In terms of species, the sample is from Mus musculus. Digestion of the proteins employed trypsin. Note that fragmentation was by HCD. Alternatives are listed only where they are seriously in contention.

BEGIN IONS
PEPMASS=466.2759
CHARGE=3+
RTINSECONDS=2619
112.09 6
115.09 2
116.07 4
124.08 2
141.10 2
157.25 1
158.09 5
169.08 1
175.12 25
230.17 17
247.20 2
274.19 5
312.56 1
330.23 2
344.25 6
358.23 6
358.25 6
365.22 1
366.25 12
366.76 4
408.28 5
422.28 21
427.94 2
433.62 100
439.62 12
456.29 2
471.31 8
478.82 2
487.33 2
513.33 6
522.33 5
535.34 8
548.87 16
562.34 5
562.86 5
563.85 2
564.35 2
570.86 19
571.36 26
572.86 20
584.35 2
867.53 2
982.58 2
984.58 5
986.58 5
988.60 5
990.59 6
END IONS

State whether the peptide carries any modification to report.
The answer is yes: a TMT 6/10/11-plex tag on the N-terminus, a TMT 6/10/11-plex tag on K2 and phosphorylation on S5.

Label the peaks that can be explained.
[(175.12, "y1 +R"), (274.19, "y2 +V"), (358.23, "b1 +[+229.1629]-Q"), (358.25, "b2²⁺ +K[+229.1629]"), (422.28, "b3²⁺ +Q"), (478.82, "b4²⁺ +I"), (158.09, "y1-NH3"), (456.29, "y4-H3PO4"), (584.35, "y5-H3PO4"), (471.31, "y6-H3PO4²⁺"), (513.33, "b5-H3PO4²⁺"), (562.86, "b6-H3PO4²⁺"), (330.23, "a1"), (433.62, "p-H3PO4³⁺"), (112.09, "Imm-R-NH3"), (230.17, "intact tag")]

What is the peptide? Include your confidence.
[+229.1629]-QK[+229.1629]QIS[+79.9663]VR
Assignment confidence: high

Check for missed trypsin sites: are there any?
The enzyme failed to cut after K2, giving a count of 1.

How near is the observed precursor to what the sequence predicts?
The theoretical value, m/z 466.2741, yields a relative error of +3.8 ppm.

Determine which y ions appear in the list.
y1 and y2.